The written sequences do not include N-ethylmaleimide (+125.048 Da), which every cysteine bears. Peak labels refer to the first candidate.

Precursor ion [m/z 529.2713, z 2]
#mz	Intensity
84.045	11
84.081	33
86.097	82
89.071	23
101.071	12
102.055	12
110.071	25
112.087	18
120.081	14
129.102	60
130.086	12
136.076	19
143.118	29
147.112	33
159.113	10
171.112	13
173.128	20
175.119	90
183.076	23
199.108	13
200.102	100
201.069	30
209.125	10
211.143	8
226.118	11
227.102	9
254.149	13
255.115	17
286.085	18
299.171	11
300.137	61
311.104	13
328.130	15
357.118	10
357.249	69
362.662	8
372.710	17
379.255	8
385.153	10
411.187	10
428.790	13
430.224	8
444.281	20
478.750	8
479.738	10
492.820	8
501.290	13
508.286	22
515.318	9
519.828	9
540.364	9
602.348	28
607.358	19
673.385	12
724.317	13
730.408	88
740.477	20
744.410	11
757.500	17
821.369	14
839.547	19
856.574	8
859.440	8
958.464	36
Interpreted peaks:
ion	m/z
Imm-K-NH3	84.081
Imm-L/I	86.097
y1-H2O	129.102
y1-NH3	130.086
y1	147.112
a2	300.137
b2	328.130
y3	357.249
b3	385.153
y4	444.281
y9 2+	479.738
y5	515.318
y6	602.348
y7	673.385
y8	730.408
y9	958.464
Interpretation: VCGASASPLK
P(correct): 99%
Modified residues: only the fixed ones
Molecular formula: C45H76N12O15S
Monoisotopic mass: 1056.5274 Da
Bonds covered: 8 of 9
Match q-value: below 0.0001

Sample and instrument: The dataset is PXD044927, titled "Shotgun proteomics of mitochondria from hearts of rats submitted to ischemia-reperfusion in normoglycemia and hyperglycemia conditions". The sample was prepared from Rattus norvegicus. Experimental condition: material: cardiac mitochondria; treatment: ex vivo ischemia-reperfusion; medium: hyperglycemic Krebs-Henseleit buffer. Cleaved with trypsin. Instrument | Q Exactive HF.